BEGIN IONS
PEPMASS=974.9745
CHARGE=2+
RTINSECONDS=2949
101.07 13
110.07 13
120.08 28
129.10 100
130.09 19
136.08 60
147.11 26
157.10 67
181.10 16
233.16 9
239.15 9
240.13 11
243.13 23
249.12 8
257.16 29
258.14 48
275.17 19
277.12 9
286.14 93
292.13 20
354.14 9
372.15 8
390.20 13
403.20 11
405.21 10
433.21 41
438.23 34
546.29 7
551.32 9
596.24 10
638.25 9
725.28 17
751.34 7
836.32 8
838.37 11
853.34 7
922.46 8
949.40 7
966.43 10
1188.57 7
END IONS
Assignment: (carb)-IEFLQSHENQEIYQK (99%)
Monoisotopic mass: 1947.9327 Da
Bond coverage: 10 of 14
Marked peaks: 147.11 -> y1+, 275.17 -> y2+, 438.23 -> y3+, 551.32 -> y4+, 922.46 -> y7+, 1188.57 -> y9+, 157.10 -> b1+, 286.14 -> b2+, 433.21 -> b3+, 546.29 -> b4+, 130.09 -> y1-NH3+, 257.16 -> y2-H2O+, 129.10 -> a1+, 258.14 -> a2+, 405.21 -> a3+, 243.13 -> int EI, 249.12 -> int EF-CO, 277.12 -> int EF, 292.13 -> int YQ, 354.14 -> int SHE, 372.15 -> int ENQ, 390.20 -> int EFL, 101.07 -> imm Q, 110.07 -> imm H, 120.08 -> imm F, 136.08 -> imm Y

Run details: Source species: Homo sapiens. Sample details: clinical group: histologically normal; time: adult; material: monocytes; extract: basic reversed-phase peptide fractionation; method: basic reversed-phase fractionation, LTQ Orbitrap Velos; fraction: 05. The enzyme used for digestion was trypsin. Fragmentation method: HCD.